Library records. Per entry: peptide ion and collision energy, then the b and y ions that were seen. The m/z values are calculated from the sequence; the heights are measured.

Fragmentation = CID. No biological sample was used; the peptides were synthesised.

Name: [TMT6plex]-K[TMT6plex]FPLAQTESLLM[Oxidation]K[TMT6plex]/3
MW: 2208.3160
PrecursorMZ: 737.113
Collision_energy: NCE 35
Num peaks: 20
367.752 6 b2++
376.276 25 y1
472.820 19 b4++
508.339 25 b5++
523.311 44 y2
572.368 75 b6++
587.428 12 b1
622.892 31 b7++
636.395 50 y3
687.413 100 b8++
730.929 31 b9++
749.479 6 y4
787.471 88 b10++
836.511 25 y5
844.013 62 b11++
917.531 25 b12++
965.554 12 y6
1015.670 6 b5
1066.602 12 y7
1143.729 6 b6

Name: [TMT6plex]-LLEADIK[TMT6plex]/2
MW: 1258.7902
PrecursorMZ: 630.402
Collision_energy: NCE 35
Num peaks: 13
343.254 23 b1
376.276 16 y1
456.338 17 b2
459.279 44 y6++
489.360 100 y2
585.381 29 b3
604.387 10 y3
656.418 7 b4
675.424 23 y4
771.445 88 b5
804.466 20 y5
884.529 9 b6
917.551 27 y6

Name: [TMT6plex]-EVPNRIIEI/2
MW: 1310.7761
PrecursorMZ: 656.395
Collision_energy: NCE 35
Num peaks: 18
261.145 2 y2
359.213 55 b1
374.229 2 y3
413.243 48 b5++
458.281 65 b2
469.785 22 b6++
526.327 51 b7++
555.334 2 b3
590.848 100 b8++
643.414 3 y5
669.377 6 b4
757.457 2 y6
825.478 3 b5
854.509 70 y7
938.562 3 b6
953.578 40 y8
1051.646 6 b7
1180.689 2 b8

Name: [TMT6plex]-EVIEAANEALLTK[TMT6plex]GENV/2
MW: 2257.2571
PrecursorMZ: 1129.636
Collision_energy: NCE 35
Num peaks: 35
359.213 22 b1
458.281 45 b2
551.837 1 y8++
571.365 47 b3
587.356 1 y9++
700.408 68 b4
744.417 1 y12++
771.445 50 b5
775.451 32 y5
779.936 2 y13++
842.482 47 b6
844.457 4 y14++
876.499 65 y6
900.999 3 y15++
921.043 49 b13++
949.554 28 b14++
950.533 7 y16++
956.525 25 b7
989.583 50 y7
1014.075 90 b15++
1071.096 100 b16++
1085.568 55 b8
1102.667 48 y8
1156.605 42 b9
1173.704 43 y9
1269.689 49 b10
1302.747 16 y10
1382.773 33 b11
1416.790 35 y11
1483.821 10 b12
1487.827 30 y12
1558.864 32 y13
1687.906 21 y14
1800.990 12 y15
1900.059 6 y16

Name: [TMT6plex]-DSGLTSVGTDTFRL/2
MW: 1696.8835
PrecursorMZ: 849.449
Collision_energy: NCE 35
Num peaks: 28
288.203 2 y2
345.197 26 b1
405.211 6 y7++
432.229 8 b2
435.271 4 y3
489.251 14 b3
536.319 98 y4
602.335 28 b4
605.327 2 y11++
633.838 2 y12++
651.346 4 y5
703.382 23 b5
752.394 4 y6
783.902 62 b13++
790.414 28 b6
809.415 29 y7
889.483 25 b7
908.484 10 y8
946.504 9 b8
995.516 20 y9
1047.552 8 b9
1096.563 25 y10
1162.579 100 b10
1209.647 5 y11
1263.627 5 b11
1266.669 11 y12
1353.701 28 y13
1410.695 4 b12

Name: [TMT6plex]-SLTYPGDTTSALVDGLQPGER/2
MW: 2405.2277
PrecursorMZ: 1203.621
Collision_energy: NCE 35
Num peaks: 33
430.286 9 b2
458.236 13 y4
531.334 22 b3
586.294 3 y5
694.397 32 b4
699.378 4 y6
756.400 100 y7
791.450 1 b5
848.472 2 b6
856.926 1 y17++
871.427 8 y8
938.458 1 y18++
963.498 41 b7
970.495 7 y9
1064.546 3 b8
1083.579 5 y10
1154.616 4 y11
1165.594 4 b9
1241.648 5 y12
1252.626 2 b10
1323.663 7 b11
1342.696 4 y13
1436.747 6 b12
1443.744 40 y14
1535.815 7 b13
1558.771 3 y15
1615.792 3 y16
1650.842 53 b14
1712.845 50 y17
1820.948 3 b16
1875.908 5 y18
1949.006 7 b17
1976.956 5 y19

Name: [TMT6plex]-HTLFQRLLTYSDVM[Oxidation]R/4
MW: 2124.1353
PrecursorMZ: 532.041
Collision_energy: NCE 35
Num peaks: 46
175.119 7 y1
211.115 2 y3++
234.642 5 b2++
268.628 10 y4++
291.184 11 b3++
312.145 8 y5++
322.154 8 y2
338.201 2 b6+++
364.718 4 b4++
367.229 12 b1
375.896 8 b7+++
393.676 12 y6++
413.591 15 b8+++
421.223 26 y3
423.892 5 y10+++
428.748 4 b5++
444.200 5 y7++
447.273 32 b9+++
466.578 2 y11+++
468.277 14 b2
500.742 8 y8++
501.628 15 b10+++
506.798 15 b6++
515.601 8 y12+++
536.250 6 y4
553.296 2 y13+++
557.284 5 y9++
563.340 25 b7++
568.981 13 b12+++
581.361 11 b3
586.978 2 y14+++
602.003 3 b13+++
619.882 37 b8++
623.282 54 y5
635.335 3 y10++
651.015 4 b14+++
670.406 84 b9++
699.364 17 y11++
728.429 1 b4
751.938 38 b10++
772.898 100 y12++
786.345 14 y6
795.454 6 b11++
829.440 6 y13++
852.967 6 b12++
887.393 6 y7

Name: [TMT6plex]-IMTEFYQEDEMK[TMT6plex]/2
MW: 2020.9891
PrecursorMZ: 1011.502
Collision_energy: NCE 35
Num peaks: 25
343.254 27 b1
376.276 35 y1
474.295 45 b2
507.316 37 y2
575.342 21 b3
586.279 12 y7++
636.359 100 y3
659.813 1 y8++
704.385 81 b4
724.334 1 y9++
751.386 41 y4
840.378 2 y11++
851.453 69 b5
880.428 36 y5
1014.517 14 b6
1142.575 32 b7
1171.550 64 y7
1271.618 29 b8
1318.619 63 y8
1386.645 85 b9
1447.661 24 y9
1515.688 28 b10
1548.709 36 y10
1646.728 16 b11
1679.749 48 y11

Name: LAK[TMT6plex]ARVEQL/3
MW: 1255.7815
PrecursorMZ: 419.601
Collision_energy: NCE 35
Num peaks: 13
132.102 5 y1
185.128 7 b2
260.160 3 y2
271.697 11 b3++
307.215 2 b4++
385.266 20 b5++
389.203 1 y3
434.800 13 b6++
488.271 2 y4
499.321 29 b7++
536.837 8 y7++
563.351 100 b8++
572.356 7 y8++

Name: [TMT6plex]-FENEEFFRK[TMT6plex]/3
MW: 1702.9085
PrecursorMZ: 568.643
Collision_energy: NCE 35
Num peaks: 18
188.642 3 y1++
266.692 4 y2++
340.226 2 y3++
376.276 31 y1
377.239 13 b1
413.760 50 y4++
478.282 100 y5++
506.281 14 b2
532.377 2 y2
542.803 10 y6++
599.825 27 y7++
620.324 10 b3
664.827 22 b8++
679.445 2 y3
749.367 37 b4
878.409 34 b5
1025.478 6 b6
1172.546 1 b7

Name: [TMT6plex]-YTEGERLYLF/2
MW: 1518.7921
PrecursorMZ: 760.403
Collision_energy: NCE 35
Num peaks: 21
279.170 2 y2
393.234 10 b1
483.248 17 b6++
494.281 5 b2
539.790 6 b7++
555.318 2 y4
564.290 2 y9++
621.322 38 b8++
623.324 19 b3
677.864 100 b9++
680.345 5 b4
711.419 20 y5
809.388 13 b5
840.461 1 y6
897.483 26 y7
965.489 2 b6
1026.526 6 y8
1078.573 1 b7
1127.573 18 y9
1241.636 4 b8
1354.720 1 b9

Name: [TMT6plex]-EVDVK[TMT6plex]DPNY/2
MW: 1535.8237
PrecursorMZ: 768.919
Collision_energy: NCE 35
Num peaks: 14
359.213 5 b1
393.177 3 y3
458.281 2 b2
515.321 5 b5++
573.308 100 b3
621.361 1 b7++
672.377 3 b4
678.382 22 b8++
865.462 2 y5
964.530 13 y6
1029.635 1 b5
1079.557 3 y7
1144.661 7 b6
1178.625 2 y8